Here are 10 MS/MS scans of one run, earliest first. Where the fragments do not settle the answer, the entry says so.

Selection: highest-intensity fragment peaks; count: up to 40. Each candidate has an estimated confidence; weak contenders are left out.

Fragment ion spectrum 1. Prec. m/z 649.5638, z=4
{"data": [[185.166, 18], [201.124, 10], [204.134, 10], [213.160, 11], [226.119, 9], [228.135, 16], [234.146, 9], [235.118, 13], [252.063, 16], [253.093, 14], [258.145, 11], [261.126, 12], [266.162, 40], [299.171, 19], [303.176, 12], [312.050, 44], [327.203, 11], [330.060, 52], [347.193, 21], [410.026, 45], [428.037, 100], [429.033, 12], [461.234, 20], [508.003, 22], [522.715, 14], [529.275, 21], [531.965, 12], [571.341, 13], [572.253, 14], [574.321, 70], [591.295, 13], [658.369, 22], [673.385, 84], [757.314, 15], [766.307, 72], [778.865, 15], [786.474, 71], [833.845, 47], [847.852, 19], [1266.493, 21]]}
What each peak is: y3+ +AEK (347.193); y4+ +N (461.234); y5+ +L (574.321); y6+ +V (673.385); y7+ +I (786.474); b2+ +HK (266.162); b8++ (522.715); b9++ +V (572.253); b13++ (766.307); b14++ +Y (847.852); y2-H2O+ (258.145); b13-H2O++ (757.314); int IV-CO (185.166); int IV (213.160); int LN (228.135); int PH (235.118); int LNA (299.171); int VLN (327.203)
Likeliest peptide: HKAEY[Phospho]TPHVDTGDYIIVLNAEK as its M+2 isotope (prob. 85%) / HKAEYT[Phospho]PHVDTGDYIIVLNAEK as its M+2 isotope (prob. 5%)

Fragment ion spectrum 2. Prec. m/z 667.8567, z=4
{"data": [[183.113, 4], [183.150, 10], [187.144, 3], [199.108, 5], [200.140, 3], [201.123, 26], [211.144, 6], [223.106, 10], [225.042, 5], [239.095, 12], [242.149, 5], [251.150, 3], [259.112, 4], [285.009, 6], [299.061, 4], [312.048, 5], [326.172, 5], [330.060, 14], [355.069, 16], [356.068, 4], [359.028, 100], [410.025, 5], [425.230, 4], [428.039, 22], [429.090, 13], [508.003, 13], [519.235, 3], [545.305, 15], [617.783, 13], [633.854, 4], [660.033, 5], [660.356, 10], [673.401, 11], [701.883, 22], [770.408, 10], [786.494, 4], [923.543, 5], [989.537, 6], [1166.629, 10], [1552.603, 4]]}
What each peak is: y5+ (545.305); y6+ +K (673.401); y8+ +HL (923.543); y10+ +QD (1166.629); y12++ +HV (701.883); y13++ +H (770.408); y17++ (989.537); y17+++ (660.033); b2+ +TP (199.108); int PLD (326.172)
Likeliest peptide: TPLQSYPLDIHHVQDHLKALADR as its M+1 isotope (prob. 90%)

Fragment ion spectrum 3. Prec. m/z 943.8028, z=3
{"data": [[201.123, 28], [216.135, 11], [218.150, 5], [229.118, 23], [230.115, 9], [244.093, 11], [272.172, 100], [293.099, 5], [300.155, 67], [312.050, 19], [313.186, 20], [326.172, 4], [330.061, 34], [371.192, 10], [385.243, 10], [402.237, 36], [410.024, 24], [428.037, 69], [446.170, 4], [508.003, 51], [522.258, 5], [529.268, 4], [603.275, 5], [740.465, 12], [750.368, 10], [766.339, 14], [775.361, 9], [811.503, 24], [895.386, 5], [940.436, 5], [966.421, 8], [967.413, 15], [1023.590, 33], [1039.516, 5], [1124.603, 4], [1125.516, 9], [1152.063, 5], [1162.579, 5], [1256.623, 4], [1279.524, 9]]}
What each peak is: y2+ +KA (218.150); y4+ +PS (402.237); y10+ (1124.603); b3+ +ALD (300.155); y2-NH3+ (201.123); y22-NH3++ (1256.623)
Likeliest peptide: ALDIAGDIC[Carbamidomethyl]IYTNHFHTIEELPSKA as its M+1 isotope (prob. 55%) / another sequence or form (prob. 45%)

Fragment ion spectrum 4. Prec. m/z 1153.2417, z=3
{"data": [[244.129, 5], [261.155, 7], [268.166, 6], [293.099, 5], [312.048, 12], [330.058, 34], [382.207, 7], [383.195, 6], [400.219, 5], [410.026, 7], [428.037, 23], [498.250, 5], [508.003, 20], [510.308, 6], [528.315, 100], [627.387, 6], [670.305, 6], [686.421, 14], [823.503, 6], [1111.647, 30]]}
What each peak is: y2+ +NK (261.155); y5+ +PGL (528.315); y6+ +V (627.387); y8+ +PV (823.503); y2-NH3+ (244.129); int PGL (268.166); int PGLN (382.207); int PTEENV (670.305)
Likeliest peptide: LAPTEENVC[Carbamidomethyl]SVLAVAQQESNYQSDPVVPGLNK as its M+1 isotope (prob. 55%) / another sequence or form (prob. 45%)

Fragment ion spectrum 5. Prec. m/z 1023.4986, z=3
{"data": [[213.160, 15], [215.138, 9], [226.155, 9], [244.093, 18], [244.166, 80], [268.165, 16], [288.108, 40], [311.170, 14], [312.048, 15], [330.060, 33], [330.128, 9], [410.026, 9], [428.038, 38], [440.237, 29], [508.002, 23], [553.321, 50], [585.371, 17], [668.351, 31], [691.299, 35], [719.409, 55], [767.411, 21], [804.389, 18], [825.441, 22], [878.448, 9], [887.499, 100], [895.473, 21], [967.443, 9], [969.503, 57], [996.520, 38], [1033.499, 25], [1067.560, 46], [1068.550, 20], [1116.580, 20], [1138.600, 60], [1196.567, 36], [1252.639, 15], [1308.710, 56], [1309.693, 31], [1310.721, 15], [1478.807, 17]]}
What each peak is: y3+ +HQR (440.237); y4+ +I (553.321); y5+ +D (668.351); y6+ +V (767.411); y7+ +Q (895.473); y8+ +T (996.520); y9+ +A (1067.560); y10+ +A (1138.600); y12+ +GL (1308.710); y14+ +GI (1478.807); b2+ +IV (213.160); y7-NH3+ (878.448); int VDD (330.128)
Likeliest peptide: IVDDMFETM[Oxidation]YAEKGIGLAATQVDIHQR as its M+1 isotope (prob. 45%) / IVDDM[Oxidation]FETMYAEKGIGLAATQVDIHQR as its M+1 isotope (prob. 40%)

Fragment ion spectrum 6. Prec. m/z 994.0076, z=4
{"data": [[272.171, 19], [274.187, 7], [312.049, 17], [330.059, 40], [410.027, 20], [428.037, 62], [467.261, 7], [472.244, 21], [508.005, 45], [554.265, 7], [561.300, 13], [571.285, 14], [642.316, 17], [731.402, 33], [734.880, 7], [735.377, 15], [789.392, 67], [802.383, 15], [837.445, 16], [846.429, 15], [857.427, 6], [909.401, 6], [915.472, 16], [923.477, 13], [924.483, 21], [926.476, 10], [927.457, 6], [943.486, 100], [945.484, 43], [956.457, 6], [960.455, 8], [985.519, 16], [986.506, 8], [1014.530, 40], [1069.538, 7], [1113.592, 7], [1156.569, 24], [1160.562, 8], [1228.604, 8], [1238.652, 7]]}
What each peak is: y5+ (561.300); y7+ +GL (731.402); y8+ +D (846.429); y9+ +P (943.486); y9++ (472.244); y10+ +A (1014.530); y11+ +V (1113.592); b6+ (571.285); b7+ +A (642.316); b8+ +F (789.392); b10+ +PV (985.519); b13+ +GGG (1156.569); b16++ +VNV (734.880); b30+++ (986.506); y9-NH3+ (926.476); b6-NH3+ (554.265); int PVGGGV (467.261); b16++ 13C (735.377)
Likeliest peptide: KGDNGVAFPVGGGVNVALTDSIHVFGEGYVAPDGLNNSVK as its M+2 isotope (prob. 85%) / another sequence or form (prob. 15%)

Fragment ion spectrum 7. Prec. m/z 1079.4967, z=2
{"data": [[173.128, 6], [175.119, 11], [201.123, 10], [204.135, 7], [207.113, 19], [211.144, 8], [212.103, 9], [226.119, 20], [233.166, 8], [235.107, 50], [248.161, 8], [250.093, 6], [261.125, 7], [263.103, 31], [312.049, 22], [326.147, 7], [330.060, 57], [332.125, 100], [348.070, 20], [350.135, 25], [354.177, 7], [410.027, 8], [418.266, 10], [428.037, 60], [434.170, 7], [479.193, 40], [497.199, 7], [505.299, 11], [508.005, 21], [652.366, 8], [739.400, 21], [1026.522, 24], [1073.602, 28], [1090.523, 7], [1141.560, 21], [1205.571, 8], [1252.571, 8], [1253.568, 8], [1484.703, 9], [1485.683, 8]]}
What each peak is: y2+ +TK (248.161); y4+ +GL (418.266); y5+ +S (505.299); y6+ +F (652.366); y7+ +S (739.400); y10+ +GM[Oxidation]F (1090.523); b2+ +DF (263.103); b3+ +S (350.135); b4+ +F (497.199); y10-CH4SO+ (1026.522); y11-CH4SO+ (1141.560); y14-CH4SO+ (1484.703); b3-H2O+ (332.125); b4-H2O+ (479.193); a2+ (235.107); int IS-CO (173.128); int IS (201.123)
Likeliest peptide: DFSFISQQN[Deamidated]GM[Oxidation]FSFSGLTK (prob. 85%) / another sequence or form (prob. 15%)

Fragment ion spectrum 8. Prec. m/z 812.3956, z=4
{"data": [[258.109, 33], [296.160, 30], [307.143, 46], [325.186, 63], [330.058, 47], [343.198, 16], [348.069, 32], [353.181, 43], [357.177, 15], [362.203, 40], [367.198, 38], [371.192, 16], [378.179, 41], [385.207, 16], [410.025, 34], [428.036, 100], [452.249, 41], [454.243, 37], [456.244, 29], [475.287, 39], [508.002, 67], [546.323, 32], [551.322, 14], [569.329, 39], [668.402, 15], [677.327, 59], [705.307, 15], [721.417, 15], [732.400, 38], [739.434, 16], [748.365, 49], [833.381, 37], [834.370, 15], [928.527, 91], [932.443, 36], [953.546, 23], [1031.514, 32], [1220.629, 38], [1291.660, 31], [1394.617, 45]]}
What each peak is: y2+ +C[Carbamidomethyl]K (307.143); y3+ +A (378.179); y6+ +GEL (677.327); y7+ +A (748.365); y13+ (1394.617); b3+ +EAG (258.109); b4+ +I (371.192); b6+ +VV (569.329); b7+ +V (668.402); b8+ +A (739.434); b4-H2O+ (353.181); b5-H2O+ (452.249); b6-H2O+ (551.322); b8-H2O+ (721.417); a4+ (343.198); int DVAA (357.177); int VAVD (385.207)
Likeliest peptide: EAGIVVVAVDVAAEGADATITSDNTQAGELAC[Carbamidomethyl]K as its M+1 isotope (prob. 65%) / EAGIVVVAVDVAAEGADATITSDN[Deamidated]TQAGELAC[Carbamidomethyl]K (prob. 20%) / another sequence or form (prob. 15%)

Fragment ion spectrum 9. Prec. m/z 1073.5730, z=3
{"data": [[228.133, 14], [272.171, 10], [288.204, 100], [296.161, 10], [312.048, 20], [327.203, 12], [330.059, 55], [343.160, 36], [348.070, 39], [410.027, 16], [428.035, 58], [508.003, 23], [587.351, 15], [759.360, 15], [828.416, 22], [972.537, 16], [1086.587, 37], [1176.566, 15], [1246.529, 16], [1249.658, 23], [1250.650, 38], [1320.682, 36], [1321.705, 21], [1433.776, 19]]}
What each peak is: y2+ +LR (288.204); y5+ +ALD (587.351); y9+ (972.537); y10+ +N (1086.587); y11+ +Y (1249.658); y12+ +A (1320.682); y13+ +L (1433.776); b2+ +LN (228.133); b3+ +D (343.160); b7+ (759.360)
Likeliest peptide: LNDVDTTPIIVN[Deamidated]GVVYALAYNGNLTALDLR (prob. 70%) / LNDVDTTPIIVNGVVYALAYNGNLTALDLR as its M+1 isotope (prob. 15%)

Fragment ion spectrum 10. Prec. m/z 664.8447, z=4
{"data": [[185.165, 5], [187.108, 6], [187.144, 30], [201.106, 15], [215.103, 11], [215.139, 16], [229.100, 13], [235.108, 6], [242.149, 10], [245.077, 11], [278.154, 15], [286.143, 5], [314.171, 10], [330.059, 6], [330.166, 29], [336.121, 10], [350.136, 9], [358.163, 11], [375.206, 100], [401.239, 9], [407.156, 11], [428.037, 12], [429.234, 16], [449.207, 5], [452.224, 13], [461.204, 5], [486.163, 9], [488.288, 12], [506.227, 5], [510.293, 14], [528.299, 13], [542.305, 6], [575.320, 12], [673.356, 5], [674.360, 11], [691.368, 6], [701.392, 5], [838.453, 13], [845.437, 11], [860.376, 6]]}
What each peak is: y2+ +MK (278.154); y3+ +P (375.206); y4+ +I (488.288); y7+ +DEL (845.437); b2+ +TL (215.139); b3+ +D (330.166); b4+ +V (429.234); b5+ +V (528.299); b6+ +Y (691.368); b5-H2O+ (510.293); a2+ (187.144); a4+ (401.239); int DV-CO (187.108); int PM-CO (201.106); int DV (215.103); int PM (229.100); int YA (235.108); int IQ (242.149); int DE (245.077); int DVV (314.171); int GDY (336.121); int DYA (350.136); int DEL (358.163); int GDYA (407.156)
Likeliest peptide: TLDVVYIGDYAVIQQMDELIPMK as its M+2 isotope (prob. 85%) / another sequence or form (prob. 15%)

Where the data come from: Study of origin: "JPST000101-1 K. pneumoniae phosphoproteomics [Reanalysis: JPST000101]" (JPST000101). The sample was obtained from Klebsiella pneumoniae. The peptides result from digestion with trypsin. Acquisition was done on TripleTOF 5600.